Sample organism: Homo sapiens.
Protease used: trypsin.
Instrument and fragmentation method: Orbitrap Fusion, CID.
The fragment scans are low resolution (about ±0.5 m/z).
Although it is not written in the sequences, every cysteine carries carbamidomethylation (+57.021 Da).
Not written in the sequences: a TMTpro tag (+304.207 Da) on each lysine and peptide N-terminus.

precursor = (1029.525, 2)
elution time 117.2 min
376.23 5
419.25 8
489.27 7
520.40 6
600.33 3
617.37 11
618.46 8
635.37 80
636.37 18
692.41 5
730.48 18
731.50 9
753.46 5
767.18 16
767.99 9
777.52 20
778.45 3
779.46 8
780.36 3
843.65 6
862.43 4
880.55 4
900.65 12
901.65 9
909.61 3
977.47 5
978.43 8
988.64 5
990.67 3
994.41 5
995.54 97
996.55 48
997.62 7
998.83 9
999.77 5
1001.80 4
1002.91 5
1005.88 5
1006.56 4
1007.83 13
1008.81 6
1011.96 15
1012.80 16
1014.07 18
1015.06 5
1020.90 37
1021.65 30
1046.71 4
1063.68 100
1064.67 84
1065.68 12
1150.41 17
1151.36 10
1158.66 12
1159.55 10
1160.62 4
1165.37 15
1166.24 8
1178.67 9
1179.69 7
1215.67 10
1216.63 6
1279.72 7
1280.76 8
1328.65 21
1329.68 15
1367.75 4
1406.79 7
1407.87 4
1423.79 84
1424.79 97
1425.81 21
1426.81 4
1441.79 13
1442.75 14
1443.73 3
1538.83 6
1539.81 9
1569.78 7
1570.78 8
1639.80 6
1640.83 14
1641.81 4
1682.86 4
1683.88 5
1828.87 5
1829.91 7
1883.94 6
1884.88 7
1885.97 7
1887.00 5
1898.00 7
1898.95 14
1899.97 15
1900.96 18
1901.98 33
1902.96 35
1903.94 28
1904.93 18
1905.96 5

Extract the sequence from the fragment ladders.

The uncharged mass of the precursor at m/z 1029.525 (2+) is 2057.035 Da.

y ions: C-terminus first, starting mass water plus a proton (19.018):
y? 376.23: +357.21 = residues not identified by this step
y? 489.27: +113.04 = L/I
y? 730.48: +241.21 = a gap (could be L/I + Q, in either order)
y? 843.65: +113.17 = L/I
y? 900.65: +57.00 = G
y? 1063.68: +163.03 = Y
y? 1178.67: +114.99 = D
y? 1279.72: +101.05 = T
y? 1423.79: +144.07 = a gap (could be G + S, in either order)
y? 1538.83: +115.04 = D
y? 1639.80: +100.97 = T
Remaining mass between the last y ion and MH+: 418.24 = N with the terminal +304.21

From a start of one proton (1.007), the b ions read from the N-terminal end:
b1 419.25: +418.24 = N with the terminal +304.21
b2 520.40: +101.15 = T
b3 635.37: +114.97 = D
b4 692.41: +57.04 = G
b5 779.46: +87.05 = S
b6 880.55: +101.09 = T
b7 995.54: +114.99 = D
b8 1158.66: +163.12 = Y
b9 1215.67: +57.01 = G
b10 1328.65: +112.98 = L/I
b11 1441.79: +113.14 = L/I
b12 1569.78: +127.99 = Q
b13 1682.86: +113.08 = L/I
b15 1883.94: +201.08 = a gap (could be N + S, in either order)
Between the last b ion and the whole peptide (MH+ - H2O): 156.09 = R

That gives NTDGSTDYGLLQL[201.08 Da]R; these steps do not settle the rest. Read L as L or I.

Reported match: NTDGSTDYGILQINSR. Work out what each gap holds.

- NS: calculated 201.075, observed 201.08
Peptide mass: 2057.035 Da (calculated).

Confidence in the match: 0.99
Identified fragments: y3 = 376.23 | b1 = 419.25 | y4 = 489.27 | b2 = 520.40 | y5-NH3 = 600.33 | y5 or b3-H2O = 617.37 | b3 = 635.37 | b3 isotope = 636.37 | b4 = 692.41 | y6 = 730.48 | y6 isotope = 731.50 | b5 = 779.46 | b5 isotope = 780.36 | y7 = 843.65 | b6-H2O = 862.43 | b6 = 880.55 | y8 = 900.65 | y8 isotope = 901.65 | b7-H2O = 977.47 | b7-NH3 = 978.43 | b7 = 995.54 | b7 isotope = 996.55 | prec-H2O++ = 1020.90 | y9-NH3 = 1046.71 | y9 = 1063.68 | y9 isotope = 1064.67 | b8 = 1158.66 | b8 isotope = 1159.55 | y10 = 1178.67 | y10 isotope = 1179.69 | b9 = 1215.67 | b9 isotope = 1216.63 | y11 = 1279.72 | b10 = 1328.65 | b10 isotope = 1329.68 | y13-NH3 = 1406.79 | y13-NH3 isotope = 1407.87 | y13 = 1423.79 | b11-NH3 = 1424.79 | b11-NH3 isotope = 1425.81 | b11 = 1441.79 | b11 isotope = 1442.75 | y14 = 1538.83 | b12 = 1569.78 | y15 = 1639.80 | b13 = 1682.86 | b15 = 1883.94 | b15 isotope = 1884.88